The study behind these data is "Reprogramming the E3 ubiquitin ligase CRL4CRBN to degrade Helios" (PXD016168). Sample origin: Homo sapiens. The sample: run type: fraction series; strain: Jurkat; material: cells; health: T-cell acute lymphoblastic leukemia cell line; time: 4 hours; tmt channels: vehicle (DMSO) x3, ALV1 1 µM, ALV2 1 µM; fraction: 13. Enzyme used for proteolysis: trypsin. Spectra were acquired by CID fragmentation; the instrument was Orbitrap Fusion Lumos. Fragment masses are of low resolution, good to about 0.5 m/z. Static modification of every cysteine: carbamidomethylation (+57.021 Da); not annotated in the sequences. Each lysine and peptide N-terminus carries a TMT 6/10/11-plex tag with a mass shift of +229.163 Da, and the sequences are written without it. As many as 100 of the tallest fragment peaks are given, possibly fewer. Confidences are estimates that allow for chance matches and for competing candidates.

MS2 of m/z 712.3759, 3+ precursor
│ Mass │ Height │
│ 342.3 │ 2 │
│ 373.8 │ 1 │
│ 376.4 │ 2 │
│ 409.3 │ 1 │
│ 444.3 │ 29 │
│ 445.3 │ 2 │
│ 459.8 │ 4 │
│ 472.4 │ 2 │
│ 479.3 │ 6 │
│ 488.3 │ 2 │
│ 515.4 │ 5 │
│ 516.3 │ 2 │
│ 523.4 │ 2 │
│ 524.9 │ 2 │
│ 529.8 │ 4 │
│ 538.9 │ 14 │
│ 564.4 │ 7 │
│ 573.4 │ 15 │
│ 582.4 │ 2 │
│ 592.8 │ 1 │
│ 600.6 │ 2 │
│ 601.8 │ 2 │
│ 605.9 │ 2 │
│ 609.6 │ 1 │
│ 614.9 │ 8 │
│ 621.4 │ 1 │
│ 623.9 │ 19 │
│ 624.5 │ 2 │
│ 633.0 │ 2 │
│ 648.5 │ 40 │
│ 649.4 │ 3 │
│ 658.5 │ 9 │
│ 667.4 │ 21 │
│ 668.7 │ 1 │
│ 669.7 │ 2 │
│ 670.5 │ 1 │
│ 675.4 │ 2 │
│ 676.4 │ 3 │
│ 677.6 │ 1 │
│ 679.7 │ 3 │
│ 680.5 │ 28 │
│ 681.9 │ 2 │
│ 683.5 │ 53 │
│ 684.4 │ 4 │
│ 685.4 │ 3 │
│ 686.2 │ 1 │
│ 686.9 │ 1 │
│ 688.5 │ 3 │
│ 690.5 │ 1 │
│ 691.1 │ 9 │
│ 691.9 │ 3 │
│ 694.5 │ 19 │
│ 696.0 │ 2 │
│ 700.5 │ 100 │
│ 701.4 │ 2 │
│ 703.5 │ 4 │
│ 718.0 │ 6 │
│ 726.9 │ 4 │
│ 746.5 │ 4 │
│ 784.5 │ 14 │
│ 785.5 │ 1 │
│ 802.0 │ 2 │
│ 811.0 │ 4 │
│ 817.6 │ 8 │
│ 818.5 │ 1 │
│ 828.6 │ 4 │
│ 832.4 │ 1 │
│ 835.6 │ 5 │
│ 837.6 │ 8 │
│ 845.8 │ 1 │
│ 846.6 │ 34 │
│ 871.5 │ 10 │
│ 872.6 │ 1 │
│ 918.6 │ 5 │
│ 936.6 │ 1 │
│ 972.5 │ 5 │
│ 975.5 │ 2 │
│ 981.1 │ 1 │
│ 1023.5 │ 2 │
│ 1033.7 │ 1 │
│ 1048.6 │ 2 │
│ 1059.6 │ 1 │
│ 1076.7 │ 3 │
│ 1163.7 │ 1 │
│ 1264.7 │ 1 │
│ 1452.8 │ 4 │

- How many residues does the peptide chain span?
  21 residues.

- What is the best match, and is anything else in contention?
    SLSSAAATGTSTSTPAAPTAR - 99%

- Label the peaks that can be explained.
  y7++ = 342.3 | y4 = 444.3 | y4 iso1 = 445.3 | y5 = 515.4 | y5 iso1 = 516.3 | b10++ = 538.9 | b11-H2O++ = 573.4 | b11++ = 582.4 | b12-H2O++ = 623.9 | b13-H2O++ = 667.4 | b5 = 675.4 | b13++ = 676.4 | y7 = 683.5 | y7 iso1 = 684.4 | b14-H2O++ = 718.0 | b14++ = 726.9 | b6 = 746.5 | y8 = 784.5 | y8 iso1 = 785.5 | b16++ = 811.0 | b7 = 817.6 | b7 iso1 = 818.5 | b17-H2O++ = 837.6 | b17++ = 846.6 | y9 = 871.5 | y9 iso1 = 872.6 | b8 = 918.6 | y10 = 972.5 | b9 = 975.5 | y11 = 1059.6 | b10 = 1076.7 | b11 = 1163.7 | b12 = 1264.7 | b14 = 1452.8